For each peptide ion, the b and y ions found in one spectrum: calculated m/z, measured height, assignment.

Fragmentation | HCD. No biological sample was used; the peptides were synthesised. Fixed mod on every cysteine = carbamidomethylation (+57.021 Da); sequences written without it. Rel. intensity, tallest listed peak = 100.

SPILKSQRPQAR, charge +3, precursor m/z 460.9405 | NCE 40
175.119=18%(y1) 185.092=18%(b2) 246.156=2%(y2) 298.176=6%(b3) 314.188=1%(y5++)
374.215=1%(y3) 378.217=2%(y6++) 421.733=22%(y7++) 471.267=14%(y4) 485.781=43%(y8++)
542.323=100%(y9++) 568.333=1%(b10++) 598.865=62%(y10++) 603.851=1%(b11++) 647.391=8%(y11++)
842.459=1%(y7)

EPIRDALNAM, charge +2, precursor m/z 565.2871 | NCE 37
150.058=100%(y1) 221.095=39%(y2) 496.288=6%(b4) 611.315=8%(b5) 682.352=16%(b6)
795.436=36%(b7) 909.479=56%(b8) 980.516=11%(b9)

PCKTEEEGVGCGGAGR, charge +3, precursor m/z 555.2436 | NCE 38
175.119=8%(y1) 232.140=4%(y2) 258.091=12%(b2) 289.129=12%(y6++) 303.178=3%(y3)
360.199=11%(y4) 373.163=3%(b6++) 386.186=7%(b3) 417.220=53%(y5) 437.684=2%(b7++)
466.195=7%(b8++) 487.233=4%(b4) 515.729=1%(b9++) 577.251=26%(y6) 616.276=5%(b5)
634.273=100%(y7) 733.341=8%(y8) 745.306=4%(b15++) 745.319=4%(b6) 790.362=14%(y9)
874.361=2%(b7) 919.405=5%(y10) 931.383=8%(b8) 1030.451=2%(b9)

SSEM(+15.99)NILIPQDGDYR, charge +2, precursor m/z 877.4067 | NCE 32
175.071=1%(b2) 175.119=5%(y1) 304.114=2%(b3) 338.182=26%(y2) 451.149=4%(b4)
482.230=1%(y8++) 510.231=13%(y4) 565.192=5%(b5) 625.258=2%(y5) 678.276=9%(b6)
753.316=1%(y6) 791.360=6%(b7) 850.369=100%(y7) 904.444=2%(b8) 963.453=18%(y8)
1076.537=35%(y9) 1189.621=4%(y10) 1303.664=4%(y11)

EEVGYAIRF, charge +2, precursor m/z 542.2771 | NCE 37
166.086=9%(y1) 259.092=76%(b2) 322.187=25%(y2) 335.190=1%(y5++) 358.161=1%(b3)
435.271=27%(y3) 506.309=84%(y4) 669.372=27%(y5) 726.393=100%(y6) 825.462=28%(y7)
954.504=1%(y8)

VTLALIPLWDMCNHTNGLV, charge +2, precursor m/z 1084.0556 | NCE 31
118.086=1%(y1) 201.123=14%(b2) 231.170=1%(y2) 288.192=1%(y3) 314.207=27%(b3)
385.245=100%(b4) 402.235=1%(y4) 498.329=70%(b5) 503.282=1%(y5) 611.413=7%(b6)
640.341=12%(y6) 673.784=1%(y11++) 708.465=1%(b7) 730.326=1%(y12++) 754.384=5%(y7)
778.853=3%(y13++) 835.395=1%(y14++) 914.415=4%(y8) 1045.455=6%(y9) 1160.482=5%(y10)
1346.562=4%(y11) 1459.646=1%(y12) 1556.698=6%(y13)

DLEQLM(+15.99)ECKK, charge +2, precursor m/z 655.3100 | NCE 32
147.113=22%(y1) 229.118=100%(b2) 275.208=16%(y2) 356.162=1%(y5++) 358.161=37%(b3)
412.704=4%(y6++) 435.238=31%(y3) 476.733=12%(y7++) 486.219=21%(b4) 541.254=37%(y8++)
564.281=30%(y4) 597.797=18%(y9++) 599.304=10%(b5) 711.316=51%(y5) 746.339=3%(b6)
824.400=51%(y6) 875.382=1%(b7) 952.459=34%(y7) 1035.412=1%(b8) 1081.502=34%(y8)

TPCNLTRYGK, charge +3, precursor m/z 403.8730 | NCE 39
147.113=72%(y1) 199.108=24%(b2) 204.134=47%(y2) 367.198=18%(y3) 369.219=15%(y6++)
506.256=32%(y8++) 523.299=31%(y4) 624.346=100%(y5) 737.430=58%(y6) 851.473=89%(y7)
1011.504=60%(y8)

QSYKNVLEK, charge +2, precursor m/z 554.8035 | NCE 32
147.113=100%(y1) 216.098=17%(b2) 276.155=67%(y2) 360.687=2%(b6++) 365.727=11%(y6++)
379.161=5%(b3) 389.239=35%(y3) 447.258=18%(y7++) 481.751=8%(b8++) 488.308=19%(y4)
490.774=27%(y8++) 507.256=2%(b4) 602.351=51%(y5) 621.299=2%(b5) 720.367=11%(b6)
730.446=34%(y6) 833.452=7%(b7) 893.509=46%(y7) 962.494=13%(b8) 980.541=24%(y8)

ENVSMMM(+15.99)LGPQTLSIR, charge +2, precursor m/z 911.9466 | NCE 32
175.119=19%(y1) 244.093=42%(b2) 288.203=7%(y2) 343.161=12%(b3) 375.235=26%(y3)
430.193=4%(b4) 488.319=12%(y4) 561.234=3%(b5) 566.313=3%(y10++) 589.367=13%(y5)
631.833=3%(y11++) 692.274=3%(b6) 717.425=2%(y6) 814.478=41%(y7) 839.310=4%(b7)
871.500=100%(y8) 984.584=43%(y9) 1131.619=21%(y10) 1262.660=21%(y11) 1393.700=7%(y12)
1480.732=12%(y13)